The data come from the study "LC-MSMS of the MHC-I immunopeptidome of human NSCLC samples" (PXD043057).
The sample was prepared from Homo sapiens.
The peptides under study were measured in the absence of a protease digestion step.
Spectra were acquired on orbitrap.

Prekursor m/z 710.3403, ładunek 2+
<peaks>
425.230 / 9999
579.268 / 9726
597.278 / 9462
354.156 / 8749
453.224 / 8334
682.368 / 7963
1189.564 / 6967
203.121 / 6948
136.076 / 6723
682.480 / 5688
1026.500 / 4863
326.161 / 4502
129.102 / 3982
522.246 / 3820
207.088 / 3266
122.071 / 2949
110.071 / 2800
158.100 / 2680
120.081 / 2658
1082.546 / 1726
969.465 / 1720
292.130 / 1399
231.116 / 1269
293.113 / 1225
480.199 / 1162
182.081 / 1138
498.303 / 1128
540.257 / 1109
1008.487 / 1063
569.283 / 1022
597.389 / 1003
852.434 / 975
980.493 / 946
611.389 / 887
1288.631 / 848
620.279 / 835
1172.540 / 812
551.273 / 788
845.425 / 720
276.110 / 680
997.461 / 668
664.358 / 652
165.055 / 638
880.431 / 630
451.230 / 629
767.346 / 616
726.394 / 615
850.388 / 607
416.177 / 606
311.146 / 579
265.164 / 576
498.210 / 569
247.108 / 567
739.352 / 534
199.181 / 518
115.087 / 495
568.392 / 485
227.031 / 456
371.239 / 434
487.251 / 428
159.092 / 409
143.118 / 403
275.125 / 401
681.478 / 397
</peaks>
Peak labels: 182.08 [y1] | 726.39 [y5] | 1026.50 [y8] | 1189.56 [y9] | 1288.63 [y10] | 231.12 [b2] | 850.39 [b7] | 997.46 [b8] | 292.13 [y2-H2O] | 293.11 [y2-NH3] | 1008.49 [y8-H2O] | 1172.54 [y9-NH3] | 203.12 [a2] | 969.47 [a8] | 120.08 [imm(F)] | 136.08 [imm(Y)]
Top hit: MVYGNERFIQY
ID confidence: 99%
Other contenders: none
Molecular formula: C65H94N16O18S | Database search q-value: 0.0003 | Protein match: Phosphatidylinositol-binding clathrin assembly protein (PICALM, Q13492) | Location: 86-96 | Protein's organism: Homo sapiens | Residues whose order the peaks leave open: G4-E6, I9-Q10